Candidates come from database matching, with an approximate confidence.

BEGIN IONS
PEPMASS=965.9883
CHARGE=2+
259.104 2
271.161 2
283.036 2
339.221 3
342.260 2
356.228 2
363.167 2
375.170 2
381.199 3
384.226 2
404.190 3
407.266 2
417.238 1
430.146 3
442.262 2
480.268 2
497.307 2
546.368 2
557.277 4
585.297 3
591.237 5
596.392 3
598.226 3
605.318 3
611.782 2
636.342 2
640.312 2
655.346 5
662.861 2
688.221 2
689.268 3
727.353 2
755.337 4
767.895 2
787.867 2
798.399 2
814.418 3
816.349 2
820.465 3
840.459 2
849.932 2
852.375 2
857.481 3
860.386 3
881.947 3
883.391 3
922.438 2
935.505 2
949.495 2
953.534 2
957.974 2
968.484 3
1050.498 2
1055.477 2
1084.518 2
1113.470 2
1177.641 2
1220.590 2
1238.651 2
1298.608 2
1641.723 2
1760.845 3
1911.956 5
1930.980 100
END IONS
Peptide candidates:
* VANVIVDHSLQDC[+57.0215]VFSK [highly likely]
PTMs: carbamidomethylation on C13 | Formula: C84H135N23O27S | Monoisotopic mass: 1929.9618 Da | Error: +0.1 ppm | Matched intensity: 9% | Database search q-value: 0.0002 | Organism: Homo sapiens | Residues whose order the peaks leave open: V1-A2, N3-V4, V6-D7, H8-S9, C13-K17
Assignments: y6 755.34; y15 1760.85; y7 883.39; b5 497.31; y10 1220.59; b4 384.23; y5 640.31; b9 935.51; a4 356.23

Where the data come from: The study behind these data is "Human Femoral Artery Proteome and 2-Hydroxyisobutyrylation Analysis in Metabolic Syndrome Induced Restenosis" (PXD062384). The sample derives from Homo sapiens. Digest: trypsin. MS used: timsTOF Pro. The peak lists were processed by MaxQuant, which moves fragments of known charge to their 1+ m/z.